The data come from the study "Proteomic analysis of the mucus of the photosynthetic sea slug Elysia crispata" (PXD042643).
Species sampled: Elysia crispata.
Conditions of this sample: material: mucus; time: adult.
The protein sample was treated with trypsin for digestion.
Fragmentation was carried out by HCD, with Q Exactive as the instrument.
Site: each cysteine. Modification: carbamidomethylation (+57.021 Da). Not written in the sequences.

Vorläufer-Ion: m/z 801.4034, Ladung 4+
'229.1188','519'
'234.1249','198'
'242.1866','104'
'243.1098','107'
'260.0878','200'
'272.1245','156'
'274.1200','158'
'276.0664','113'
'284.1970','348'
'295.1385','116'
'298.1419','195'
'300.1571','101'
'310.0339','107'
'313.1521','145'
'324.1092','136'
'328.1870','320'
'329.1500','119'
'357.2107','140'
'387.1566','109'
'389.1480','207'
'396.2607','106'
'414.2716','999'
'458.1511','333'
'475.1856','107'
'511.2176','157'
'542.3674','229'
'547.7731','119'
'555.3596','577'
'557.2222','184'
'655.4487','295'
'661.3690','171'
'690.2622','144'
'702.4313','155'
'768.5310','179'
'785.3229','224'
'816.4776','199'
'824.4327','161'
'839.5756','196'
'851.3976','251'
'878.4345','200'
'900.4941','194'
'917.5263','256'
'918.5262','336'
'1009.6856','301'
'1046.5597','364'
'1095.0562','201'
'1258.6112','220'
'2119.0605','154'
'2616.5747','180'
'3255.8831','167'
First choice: ESSDGVDIVLDCLCGDDTNKGIAILKPLGK (prob. 90%)
PTMs: only the fixed ones | Matched intensity: 39% | Bonds covered: 8 of 29 | Protein: Enoyl reductase (ER) domain-containing protein (RRG08_058311, A0AAE0YVF3) | Position in protein: 240-269 | Species: Elysia crispata | Observed mass: 3201.584 Da | Residues the ladder does not order: E1-D7, I8-L13, C14-K20, G21-I22, P27-K30
Identified fragments:
m/z 260.0878: internal SDG
m/z 272.1245: internal DGV
m/z 328.1870: internal VDI
m/z 389.1480: internal LDC
m/z 396.2607: y4-H2O
m/z 414.2716: y4
m/z 458.1511: b5-H2O
m/z 542.3674: y5
m/z 557.2222: b6-H2O
m/z 655.4487: y6
m/z 690.2622: b7
m/z 768.5310: y7
m/z 785.3229: b8-H2O
m/z 839.5756: y8
m/z 900.4941: y17++
m/z 1009.6856: y10